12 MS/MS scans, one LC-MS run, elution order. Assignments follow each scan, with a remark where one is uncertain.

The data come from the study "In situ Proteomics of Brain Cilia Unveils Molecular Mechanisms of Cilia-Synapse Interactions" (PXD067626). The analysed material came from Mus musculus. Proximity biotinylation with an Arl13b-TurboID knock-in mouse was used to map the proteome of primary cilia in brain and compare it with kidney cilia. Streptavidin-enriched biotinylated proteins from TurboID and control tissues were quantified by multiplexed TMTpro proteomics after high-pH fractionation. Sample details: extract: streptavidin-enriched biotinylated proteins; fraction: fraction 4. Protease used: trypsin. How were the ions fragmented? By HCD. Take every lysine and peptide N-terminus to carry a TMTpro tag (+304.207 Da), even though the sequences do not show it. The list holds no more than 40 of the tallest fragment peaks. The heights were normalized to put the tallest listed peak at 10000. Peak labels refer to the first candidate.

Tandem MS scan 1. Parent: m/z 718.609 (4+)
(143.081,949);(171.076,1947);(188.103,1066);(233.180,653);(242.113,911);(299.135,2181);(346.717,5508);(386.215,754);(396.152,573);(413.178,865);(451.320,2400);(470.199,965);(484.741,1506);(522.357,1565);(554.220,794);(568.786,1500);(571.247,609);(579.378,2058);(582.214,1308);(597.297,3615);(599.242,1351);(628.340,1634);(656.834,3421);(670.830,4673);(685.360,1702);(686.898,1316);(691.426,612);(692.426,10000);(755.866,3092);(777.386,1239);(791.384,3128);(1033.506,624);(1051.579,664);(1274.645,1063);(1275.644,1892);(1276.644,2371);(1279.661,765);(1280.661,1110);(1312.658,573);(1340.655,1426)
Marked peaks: 451.320 = y1 +K; 522.357 = y2 +A; 579.378 = y3 +G; 692.426 = y4 +P[+15.9949]; 346.717 = y4 2+; 628.340 = b3 +GEH; 685.360 = b4 +G; 484.741 = b7 2+ +P[+15.9949]P[+15.9949]G; 568.786 = b9 2+ +PA; 597.297 = b10 2+ +G; 1340.655 = b11 +F; 670.830 = b11 2+; 755.866 = b13 2+ +P[+15.9949]G; 791.384 = b14 2+ +A; 1312.658 = a11; 143.081 = int GP[+15.9949]-CO; 171.076 = int GP[+15.9949]; 242.113 = int P[+15.9949]GA; 299.135 = int P[+15.9949]GQ; 413.178 = int P[+15.9949]GQN; 470.199 = int P[+15.9949]GQNG; 599.242 = int P[+15.9949]GQNGE
Match: GEHGP[+15.9949]P[+15.9949]GPAGFP[+15.9949]GAP[+15.9949]GQNGEP[+15.9949]GAK
Certainty: more likely than not, 70%

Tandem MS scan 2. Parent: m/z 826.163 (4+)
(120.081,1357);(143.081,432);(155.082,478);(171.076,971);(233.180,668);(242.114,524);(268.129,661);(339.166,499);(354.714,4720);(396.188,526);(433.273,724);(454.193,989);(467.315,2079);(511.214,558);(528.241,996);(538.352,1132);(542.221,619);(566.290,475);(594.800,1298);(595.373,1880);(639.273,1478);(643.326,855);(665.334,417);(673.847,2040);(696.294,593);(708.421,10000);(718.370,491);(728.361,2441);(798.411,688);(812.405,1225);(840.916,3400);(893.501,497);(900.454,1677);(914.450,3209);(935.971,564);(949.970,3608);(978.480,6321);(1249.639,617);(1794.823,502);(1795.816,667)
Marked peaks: -
Match: none found

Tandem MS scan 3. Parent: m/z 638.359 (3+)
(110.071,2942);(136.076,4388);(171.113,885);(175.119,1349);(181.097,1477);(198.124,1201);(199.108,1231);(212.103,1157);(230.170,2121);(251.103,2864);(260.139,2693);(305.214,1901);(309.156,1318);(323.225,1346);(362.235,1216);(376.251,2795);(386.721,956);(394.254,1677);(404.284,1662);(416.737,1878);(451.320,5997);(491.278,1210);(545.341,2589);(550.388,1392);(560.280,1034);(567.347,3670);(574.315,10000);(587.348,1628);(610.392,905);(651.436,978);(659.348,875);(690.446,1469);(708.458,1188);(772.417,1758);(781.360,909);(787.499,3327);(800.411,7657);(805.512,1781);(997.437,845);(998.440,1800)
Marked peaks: -
Match: no peptide assigned

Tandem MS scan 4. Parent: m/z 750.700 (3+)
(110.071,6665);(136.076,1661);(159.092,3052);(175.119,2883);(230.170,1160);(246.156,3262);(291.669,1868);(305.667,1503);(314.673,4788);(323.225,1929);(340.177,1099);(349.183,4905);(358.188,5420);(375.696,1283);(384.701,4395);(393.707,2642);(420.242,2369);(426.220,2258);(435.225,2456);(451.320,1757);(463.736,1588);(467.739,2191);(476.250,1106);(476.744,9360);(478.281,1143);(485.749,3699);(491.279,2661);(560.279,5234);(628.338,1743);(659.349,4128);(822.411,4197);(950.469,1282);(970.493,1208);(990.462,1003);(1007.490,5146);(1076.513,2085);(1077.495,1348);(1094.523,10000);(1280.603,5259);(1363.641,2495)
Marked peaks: 175.119 = y1 +R; 246.156 = y2 +A; 560.279 = y6; 659.349 = y7 +V; 822.411 = y8 +Y; 950.469 = y9 +Q; 1007.490 = y10 +G; 1094.523 = y11 +S; 1280.603 = y12 +W; 305.667 = b3 2+ +N[-17.0265]AH; 349.183 = b4 2+ +S; 384.701 = b5 2+ +A; 435.225 = b6 2+ +T; 970.493 = b7 +T; 485.749 = b7 2+; 990.462 = y10-NH3; 1076.513 = y11-H2O; 1077.495 = y11-NH3; 1363.641 = y13-H2O; 340.177 = b4-H2O 2+; 375.696 = b5-H2O 2+; 426.220 = b6-H2O 2+; 476.744 = b7-H2O 2+; 110.071 = imm H; 136.076 = imm Y; 159.092 = imm W
Match: N[-17.0265]AHSATTWSGQYVGGAEAR
Certainty: more likely than not, 70%

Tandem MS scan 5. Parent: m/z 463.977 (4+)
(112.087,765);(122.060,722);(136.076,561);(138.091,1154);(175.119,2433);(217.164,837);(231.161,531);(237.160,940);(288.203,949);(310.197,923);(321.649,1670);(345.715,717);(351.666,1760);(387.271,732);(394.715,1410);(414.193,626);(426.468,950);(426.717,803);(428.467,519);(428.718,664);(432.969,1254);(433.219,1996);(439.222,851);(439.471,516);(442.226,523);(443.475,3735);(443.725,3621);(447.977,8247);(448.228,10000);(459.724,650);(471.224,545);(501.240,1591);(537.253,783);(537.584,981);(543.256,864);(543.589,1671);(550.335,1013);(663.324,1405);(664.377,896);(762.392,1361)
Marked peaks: 175.119 = y1 +R; 288.203 = y2 +I; 387.271 = y3 +V; 550.335 = y4 +Y; 664.377 = y5 +N; 501.240 = y8 2+ +ALD[+37.9469]; 231.161 = b1 2+ +R; 426.717 = b4 2+ +M[+15.9949]ED; 447.977 = p-CH4SO 4+; 459.724 = p-NH3 4+; 112.087 = imm R-NH3; 136.076 = imm Y; 448.228 = p-CH4SO 4+ iso1
Match: RM[+15.9949]EDALDNYVIR plus a calcium ion in place of two protons (+37.947 Da), site not determined
Certainty: highly likely, 90%
Species: Mus musculus

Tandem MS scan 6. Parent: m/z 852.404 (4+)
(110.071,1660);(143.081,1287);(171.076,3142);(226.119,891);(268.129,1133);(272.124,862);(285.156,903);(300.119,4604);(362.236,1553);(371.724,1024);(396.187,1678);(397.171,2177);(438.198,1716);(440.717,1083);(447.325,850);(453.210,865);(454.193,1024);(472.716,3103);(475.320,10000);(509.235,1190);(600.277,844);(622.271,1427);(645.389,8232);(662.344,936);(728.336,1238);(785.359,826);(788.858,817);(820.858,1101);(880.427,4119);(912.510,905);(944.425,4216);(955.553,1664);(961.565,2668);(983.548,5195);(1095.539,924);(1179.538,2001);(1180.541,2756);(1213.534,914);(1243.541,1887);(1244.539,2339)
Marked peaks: 944.425 = y10; 472.716 = y10 2+; 1243.541 = y13 +P[+15.9949]GE; 622.271 = y13 2+; 362.236 = b1 +G; 475.320 = b2 +L; 645.389 = b4 +P[+15.9949]G; 912.510 = b7 +PP[+15.9949]G; 983.548 = b8 +A; 880.427 = y10-CH4SO; 440.717 = y10-CH4SO 2+; 1179.538 = y13-CH4SO; 447.325 = a2; 955.553 = a8; 143.081 = int P[+15.9949]G-CO; 171.076 = int P[+15.9949]G; 226.119 = int PQ; 268.129 = int P[+15.9949]GP; 300.119 = int P[+15.9949]GE; 396.187 = int P[+15.9949]GPQ; 397.171 = int PP[+15.9949]GE; 438.198 = int P[+15.9949]GPP[+15.9949]G; 453.210 = int P[+15.9949]GPQG; 509.235 = int P[+15.9949]GPP[+15.9949]GA; 600.277 = int P[+15.9949]GPQGF; 1180.541 = y13-CH4SO iso1; 1244.539 = y13 iso1
Match: GLP[+15.9949]GPP[+15.9949]GAP[+15.9949]GPQGFQGPP[+15.9949]GEP[+15.9949]GEP[+15.9949]GGSGPM[+15.9949]GPR
Certainty: less likely, 30%

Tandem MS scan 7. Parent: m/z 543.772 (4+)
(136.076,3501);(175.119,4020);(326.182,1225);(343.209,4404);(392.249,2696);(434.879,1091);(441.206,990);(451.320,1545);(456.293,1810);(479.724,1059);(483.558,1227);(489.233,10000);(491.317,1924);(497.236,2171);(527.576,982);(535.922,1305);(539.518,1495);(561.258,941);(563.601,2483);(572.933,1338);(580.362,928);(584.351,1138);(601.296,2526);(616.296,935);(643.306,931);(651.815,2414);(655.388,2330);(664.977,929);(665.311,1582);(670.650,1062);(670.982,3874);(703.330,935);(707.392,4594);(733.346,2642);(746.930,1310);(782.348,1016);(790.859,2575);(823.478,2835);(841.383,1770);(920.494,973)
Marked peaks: -
Match: unassigned

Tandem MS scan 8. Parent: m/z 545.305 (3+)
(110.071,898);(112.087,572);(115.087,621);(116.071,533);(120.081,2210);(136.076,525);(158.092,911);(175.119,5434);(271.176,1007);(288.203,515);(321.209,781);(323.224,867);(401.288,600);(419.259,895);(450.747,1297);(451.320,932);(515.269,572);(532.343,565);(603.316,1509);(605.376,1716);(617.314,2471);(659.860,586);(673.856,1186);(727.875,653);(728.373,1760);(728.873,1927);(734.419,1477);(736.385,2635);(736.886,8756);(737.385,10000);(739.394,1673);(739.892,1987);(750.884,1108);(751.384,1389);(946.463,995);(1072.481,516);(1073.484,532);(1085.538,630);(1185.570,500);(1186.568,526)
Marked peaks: 175.119 = y1 +R; 288.203 = y2 +I; 401.288 = y3 +I; 605.376 = y5 +GF; 734.419 = y6 +E; 946.463 = y8 +D[-18.0106]D; 419.259 = b1 +N; 532.343 = b2 +L; 450.747 = b5 2+ +RD[-18.0106]D; 515.269 = b6 2+ +E; 617.314 = b8 2+ +GF; 673.856 = b9 2+ +I; 158.092 = y1-NH3; 271.176 = y2-NH3; 1085.538 = y9-NH3; 112.087 = imm R-NH3; 120.081 = imm F
Match: NLRD[-18.0106]DEGFIIR
Certainty: about even, 45%
Alternatives: NLRDD[-18.0106]EGFIIR, about even, 45%
The peaks do not settle the modification site.
Species: Mus musculus

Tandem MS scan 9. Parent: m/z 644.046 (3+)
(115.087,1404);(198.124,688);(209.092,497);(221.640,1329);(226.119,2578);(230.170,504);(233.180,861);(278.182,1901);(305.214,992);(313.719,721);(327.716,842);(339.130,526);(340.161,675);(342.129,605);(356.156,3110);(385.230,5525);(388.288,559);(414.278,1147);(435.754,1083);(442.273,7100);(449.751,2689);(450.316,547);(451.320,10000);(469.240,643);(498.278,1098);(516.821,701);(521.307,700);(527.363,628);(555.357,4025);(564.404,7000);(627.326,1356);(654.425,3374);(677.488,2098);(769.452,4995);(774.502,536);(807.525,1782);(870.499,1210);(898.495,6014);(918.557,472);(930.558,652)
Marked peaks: -
Match: unassigned

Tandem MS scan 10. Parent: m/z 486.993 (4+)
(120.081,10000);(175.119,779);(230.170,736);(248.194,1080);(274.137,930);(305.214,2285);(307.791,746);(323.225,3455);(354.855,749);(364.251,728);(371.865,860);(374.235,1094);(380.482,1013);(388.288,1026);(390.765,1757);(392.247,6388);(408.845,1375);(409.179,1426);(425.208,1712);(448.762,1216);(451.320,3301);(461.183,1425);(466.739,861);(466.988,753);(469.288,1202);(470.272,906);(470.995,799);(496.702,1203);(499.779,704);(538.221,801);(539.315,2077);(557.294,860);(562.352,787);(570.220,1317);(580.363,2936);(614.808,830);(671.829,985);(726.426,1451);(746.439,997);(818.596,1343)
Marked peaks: 451.320 = y1 +K; 580.363 = y2 +E; 392.247 = b1 +S; 539.315 = b2 +F; 562.352 = y2-H2O; 364.251 = a1; 470.995 = p-CH4SO 4+; 120.081 = imm F; 305.214 = whole tag
Match: SFNDDAM[+15.9949]LIEK with a calcium ion in place of two protons (+37.947 Da); the site is not settled
Certainty: about even, 40%

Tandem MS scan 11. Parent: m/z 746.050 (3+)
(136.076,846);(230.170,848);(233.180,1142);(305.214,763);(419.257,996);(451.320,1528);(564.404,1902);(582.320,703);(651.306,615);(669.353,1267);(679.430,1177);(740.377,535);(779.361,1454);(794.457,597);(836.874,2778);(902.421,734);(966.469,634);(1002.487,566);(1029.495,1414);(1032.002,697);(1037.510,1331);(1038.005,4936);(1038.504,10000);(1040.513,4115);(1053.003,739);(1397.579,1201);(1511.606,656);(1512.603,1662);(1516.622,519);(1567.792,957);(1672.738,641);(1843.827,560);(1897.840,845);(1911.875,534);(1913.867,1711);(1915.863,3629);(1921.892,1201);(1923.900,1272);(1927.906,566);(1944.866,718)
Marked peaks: 451.320 = y1 +K; 564.404 = y2 +L; 679.430 = y3 +D; 1567.792 = y10; 419.257 = b1 +N; 582.320 = b2 +Y; 669.353 = b3 +S; 1672.738 = b11; 740.377 = p-NH3 3+; 136.076 = imm Y; 305.214 = whole tag
Match: NYSPYYNTIDDLK + a sodium ion in place of a proton (+21.982 Da) (site open)
Certainty: highly likely, 90%
Species: Homo sapiens

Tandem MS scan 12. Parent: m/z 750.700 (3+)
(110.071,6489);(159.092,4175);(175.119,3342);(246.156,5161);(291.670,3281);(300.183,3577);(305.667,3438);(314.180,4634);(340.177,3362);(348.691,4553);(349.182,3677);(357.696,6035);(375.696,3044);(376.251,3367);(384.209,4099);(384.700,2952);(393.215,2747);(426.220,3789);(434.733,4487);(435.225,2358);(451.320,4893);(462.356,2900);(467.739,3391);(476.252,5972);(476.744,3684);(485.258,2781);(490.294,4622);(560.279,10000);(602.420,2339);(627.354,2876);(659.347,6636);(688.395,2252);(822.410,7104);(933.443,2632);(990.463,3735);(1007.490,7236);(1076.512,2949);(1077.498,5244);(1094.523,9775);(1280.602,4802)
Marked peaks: -
Match: no reliable match